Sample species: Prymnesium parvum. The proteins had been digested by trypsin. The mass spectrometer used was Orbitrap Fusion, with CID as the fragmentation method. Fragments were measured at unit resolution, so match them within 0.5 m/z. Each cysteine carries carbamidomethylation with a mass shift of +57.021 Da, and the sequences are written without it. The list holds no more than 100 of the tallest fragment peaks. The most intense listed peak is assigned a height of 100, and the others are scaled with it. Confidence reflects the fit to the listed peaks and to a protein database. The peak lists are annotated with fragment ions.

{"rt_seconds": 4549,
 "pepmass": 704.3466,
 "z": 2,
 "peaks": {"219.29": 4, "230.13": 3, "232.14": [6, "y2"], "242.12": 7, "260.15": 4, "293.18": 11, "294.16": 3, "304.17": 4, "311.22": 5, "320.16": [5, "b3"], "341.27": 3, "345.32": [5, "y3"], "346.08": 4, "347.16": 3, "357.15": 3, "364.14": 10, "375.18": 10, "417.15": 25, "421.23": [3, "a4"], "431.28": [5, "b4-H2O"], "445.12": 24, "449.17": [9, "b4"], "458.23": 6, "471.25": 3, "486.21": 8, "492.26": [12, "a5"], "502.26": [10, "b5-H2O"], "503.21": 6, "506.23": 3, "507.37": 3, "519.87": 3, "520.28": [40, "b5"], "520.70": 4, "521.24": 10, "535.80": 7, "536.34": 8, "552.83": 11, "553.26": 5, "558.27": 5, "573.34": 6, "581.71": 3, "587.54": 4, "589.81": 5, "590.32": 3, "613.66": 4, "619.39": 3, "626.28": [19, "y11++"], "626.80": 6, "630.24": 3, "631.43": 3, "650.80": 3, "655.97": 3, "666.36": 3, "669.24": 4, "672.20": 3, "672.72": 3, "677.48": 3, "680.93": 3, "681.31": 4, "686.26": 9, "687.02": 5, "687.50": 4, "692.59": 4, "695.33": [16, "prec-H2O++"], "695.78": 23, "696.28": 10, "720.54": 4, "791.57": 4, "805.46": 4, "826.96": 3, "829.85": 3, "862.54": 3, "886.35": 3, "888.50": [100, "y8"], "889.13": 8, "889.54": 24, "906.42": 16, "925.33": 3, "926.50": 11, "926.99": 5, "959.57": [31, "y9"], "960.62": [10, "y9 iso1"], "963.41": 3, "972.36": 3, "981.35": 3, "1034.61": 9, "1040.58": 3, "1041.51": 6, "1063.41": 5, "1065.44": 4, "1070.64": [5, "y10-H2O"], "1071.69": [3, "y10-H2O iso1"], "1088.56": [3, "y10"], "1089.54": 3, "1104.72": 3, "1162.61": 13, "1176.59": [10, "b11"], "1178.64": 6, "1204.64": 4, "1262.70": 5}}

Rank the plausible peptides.
GVYEAPGM[+15.9949]ELLGR
P(correct): 99%
Other possibilities: none found

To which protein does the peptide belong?
argininosuccinate synthase (AB1Y20_014531, A0AB34IC99), residues 280 to 292.